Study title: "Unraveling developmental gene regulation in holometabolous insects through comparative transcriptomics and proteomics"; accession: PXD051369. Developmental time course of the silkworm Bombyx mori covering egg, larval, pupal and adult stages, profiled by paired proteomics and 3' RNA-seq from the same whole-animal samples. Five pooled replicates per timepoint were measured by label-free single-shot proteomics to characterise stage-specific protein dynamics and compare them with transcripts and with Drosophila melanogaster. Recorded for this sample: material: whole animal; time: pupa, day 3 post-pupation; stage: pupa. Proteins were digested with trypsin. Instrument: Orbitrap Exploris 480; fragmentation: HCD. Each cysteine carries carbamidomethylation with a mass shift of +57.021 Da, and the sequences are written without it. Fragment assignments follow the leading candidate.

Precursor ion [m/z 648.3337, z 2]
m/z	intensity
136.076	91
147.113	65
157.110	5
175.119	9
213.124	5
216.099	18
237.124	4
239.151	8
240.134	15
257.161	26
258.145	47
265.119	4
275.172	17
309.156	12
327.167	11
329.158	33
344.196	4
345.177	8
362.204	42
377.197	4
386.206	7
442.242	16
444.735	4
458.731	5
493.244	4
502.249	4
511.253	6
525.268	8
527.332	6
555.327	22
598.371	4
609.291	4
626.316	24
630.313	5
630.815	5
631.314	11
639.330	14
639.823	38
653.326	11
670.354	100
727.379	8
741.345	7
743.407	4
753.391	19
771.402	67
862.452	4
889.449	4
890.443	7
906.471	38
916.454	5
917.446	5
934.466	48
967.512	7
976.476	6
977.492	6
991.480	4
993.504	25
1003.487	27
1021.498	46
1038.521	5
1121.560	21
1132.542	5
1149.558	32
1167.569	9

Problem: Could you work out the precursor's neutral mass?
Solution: 1294.653 Da, calculated as (m/z − 1.00728) × 2.

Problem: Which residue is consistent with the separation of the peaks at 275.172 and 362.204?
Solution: The gap amounts to 87.032; the matching residue is serine (S) at residue mass 87.032.

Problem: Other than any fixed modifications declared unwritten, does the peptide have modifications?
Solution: No, none to report.

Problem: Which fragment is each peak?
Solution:
| m/z | ion |
|---|---|
| 147.113 | y1 +K |
| 275.172 | y2 +Q |
| 362.204 | y3 +S |
| 525.268 | y4 +Y |
| 626.316 | y5 +T |
| 741.345 | y6 +D |
| 967.512 | y8 +II |
| 329.158 | b3 +RGD |
| 442.242 | b4 +I |
| 555.327 | b5 +I |
| 670.354 | b6 +D |
| 771.402 | b7 +T |
| 386.206 | b7++ |
| 934.466 | b8 +Y |
| 1021.498 | b9 +S |
| 511.253 | b9++ |
| 1149.558 | b10 +Q |
| 257.161 | y2-H2O |
| 258.145 | y2-NH3 |
| 344.196 | y3-H2O |
| 345.177 | y3-NH3 |
| 609.291 | y5-NH3 |
| 1121.560 | y10-H2O |
| 653.326 | b6-NH3 |
| 327.167 | b6-NH3++ |
| 753.391 | b7-H2O |
| 377.197 | b7-H2O++ |
| 916.454 | b8-H2O |
| 917.446 | b8-NH3 |
| 458.731 | b8-H2O++ |
| 1003.487 | b9-H2O |
| 502.249 | b9-H2O++ |
| 527.332 | a5 |
| 743.407 | a7 |
| 906.471 | a8 |
| 993.504 | a9 |
| 639.330 | parent-H2O++ |
| 639.823 | parent-NH3++ |
| 216.099 | internal SQ |
| 237.124 | internal TY-CO |
| 265.119 | internal TY |
| 136.076 | Y immonium |

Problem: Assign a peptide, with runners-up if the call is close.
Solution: RGDIIDTYSQK
Confidence in the match: firm, 99%

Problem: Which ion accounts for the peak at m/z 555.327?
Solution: The ion at m/z 555.327 is b5, corresponding to the first 5 residues (RGDII), charge 1+.

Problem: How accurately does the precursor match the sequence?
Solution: With a calculated m/z of 648.3331, the error comes to +0.9 ppm.

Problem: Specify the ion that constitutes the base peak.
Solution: Assignment for m/z 670.354: b6, i.e. the first 6 residues (RGDIID), charge 1+.